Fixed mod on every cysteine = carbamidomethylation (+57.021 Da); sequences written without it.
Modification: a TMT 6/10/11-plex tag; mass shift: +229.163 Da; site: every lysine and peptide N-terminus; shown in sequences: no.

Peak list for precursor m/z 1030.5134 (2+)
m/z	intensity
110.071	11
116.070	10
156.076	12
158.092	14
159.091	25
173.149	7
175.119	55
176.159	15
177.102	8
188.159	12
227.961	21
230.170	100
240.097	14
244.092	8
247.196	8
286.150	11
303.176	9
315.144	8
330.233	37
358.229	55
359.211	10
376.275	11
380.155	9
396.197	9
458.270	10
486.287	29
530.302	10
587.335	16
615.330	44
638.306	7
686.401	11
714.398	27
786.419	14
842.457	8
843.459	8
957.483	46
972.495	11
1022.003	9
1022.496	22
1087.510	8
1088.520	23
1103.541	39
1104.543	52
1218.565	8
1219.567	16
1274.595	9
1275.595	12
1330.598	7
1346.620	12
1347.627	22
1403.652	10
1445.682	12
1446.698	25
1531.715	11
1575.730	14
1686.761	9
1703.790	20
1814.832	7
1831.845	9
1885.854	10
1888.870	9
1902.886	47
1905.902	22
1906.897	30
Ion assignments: 175.119: y1, 303.176: y2, 530.302: y4, 786.419: y6, 972.495: y7, 1103.541: y8, 1218.565: y9, 1346.620: y10, 1445.682: y11, 358.229: b1, 486.287: b2, 615.330: b3, 714.398: b4, 842.457: b5, 957.483: b6, 1088.520: b7, 1274.595: b8, 158.092: y1-NH3, 286.150: y2-NH3, 330.233: a1, 587.335: a3, 686.401: a4, 1022.003: prec-NH3(2+), 244.092: int. QD, 315.144: int. WQ, 159.091: immonium W, 230.170: cleaved tag, 1022.496: prec-NH3(2+) iso1, 1104.543: y8 iso1, 1275.595: b8 iso1
Likeliest peptide: QQEVQDMWQQVQQR (99%)
Mods: only the fixed ones | Formula: C84[13C]4H139N26[15N]O28S | Mass error: +0.7 ppm | Matched intensity: 62% | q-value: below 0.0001 | From protein: Karst, isoform E (kst, A8JNJ6) | Position in protein: 1212-1225 | Protein's organism: Drosophila melanogaster

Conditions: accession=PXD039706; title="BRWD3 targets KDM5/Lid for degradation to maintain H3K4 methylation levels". Material from Drosophila melanogaster was analysed. Sample details: material: embryos; time: 18-24 h after egg laying; extract: anti-HA immunoprecipitation; mixed conditions: BRWD3-HA IP and Oregon-R control IP, 3 replicates each. The protease used was trypsin. Instrument used: Orbitrap Fusion. Fragmentation used: HCD.